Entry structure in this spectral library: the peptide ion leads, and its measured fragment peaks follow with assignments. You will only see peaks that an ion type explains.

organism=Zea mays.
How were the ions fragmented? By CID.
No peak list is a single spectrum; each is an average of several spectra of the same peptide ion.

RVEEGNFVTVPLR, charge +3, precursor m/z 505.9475
368.220	15	y3-17
385.248	22	y3
386.258	6	y3 isotope
484.319	10	y4
571.276	12	b5
585.364	100	y5
657.323	11	a6
667.296	6	b6-18
684.429	25	y6
685.314	82	b6
804.389	39	a7
815.357	7	b7-17
832.383	54	b7
913.438	4	b8-18
914.417	3	b8-17
1015.479	5	b9-17
Certainty: firm, 99%

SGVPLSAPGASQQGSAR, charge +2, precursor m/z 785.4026
298.170	5	internal-PLS
390.200	2	y4
454.258	6	b5
479.731	4	y10^2+
513.292	3	a6
541.289	8	b6
584.330	6	a7
594.316	14	b7-18
612.326	29	b7
646.317	3	y6
654.826	4	y14-18^2+
655.325	4	y14-17^2+
663.832	100	y14^2+
713.364	4	y15^2+
713.869	4	y15^2+ isotope
733.355	9	y7
804.385	3	y8
837.435	3	b10
861.408	7	y9
958.457	77	y10
1029.492	16	y11
1116.525	16	y12
1326.659	5	y14
Certainty: firm, 99%

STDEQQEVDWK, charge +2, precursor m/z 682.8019
286.096	13	b3-18
304.101	17	b3
333.185	17	y2
415.135	12	b4-18
448.212	36	y3
543.201	11	b5-18
547.272	22	y4
561.206	20	b5
588.756	12	y9^2+
630.260	18	y10-18^2+
639.282	30	y10^2+
671.260	15	b6-18
673.789	34	parent-18^2+
674.266	20	parent-17^2+
676.322	61	y5
786.369	17	y6-18
787.340	27	y6-17
804.378	100	y6
914.424	16	y7-18
915.391	15	y7-17
932.436	35	y7
1032.380	15	b9
1061.470	15	y8
Certainty: firm, 99%